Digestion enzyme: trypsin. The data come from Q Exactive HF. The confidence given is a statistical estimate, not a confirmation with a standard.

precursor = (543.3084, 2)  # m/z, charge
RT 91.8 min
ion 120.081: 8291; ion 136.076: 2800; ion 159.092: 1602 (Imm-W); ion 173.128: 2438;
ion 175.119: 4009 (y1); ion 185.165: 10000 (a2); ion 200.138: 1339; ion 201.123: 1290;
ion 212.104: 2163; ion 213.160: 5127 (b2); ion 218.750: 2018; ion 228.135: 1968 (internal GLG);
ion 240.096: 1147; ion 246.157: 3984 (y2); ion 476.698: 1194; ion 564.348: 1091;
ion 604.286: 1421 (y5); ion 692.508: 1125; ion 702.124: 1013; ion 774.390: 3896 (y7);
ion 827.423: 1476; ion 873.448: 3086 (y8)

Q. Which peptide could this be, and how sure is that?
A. VLVGLGWDAR
Probability: 0.99
Lower-ranked matches: none found

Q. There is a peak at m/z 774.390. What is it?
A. The m/z 774.390 peak is y7, meaning the last 7 residues (GLGWDAR), charge 1+.

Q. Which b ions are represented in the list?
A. b2.

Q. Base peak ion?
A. mz=185.165; ion=a2; description=the first 2 residues (VL), charge 1+, minus CO

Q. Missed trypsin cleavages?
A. Missed cleavages: none.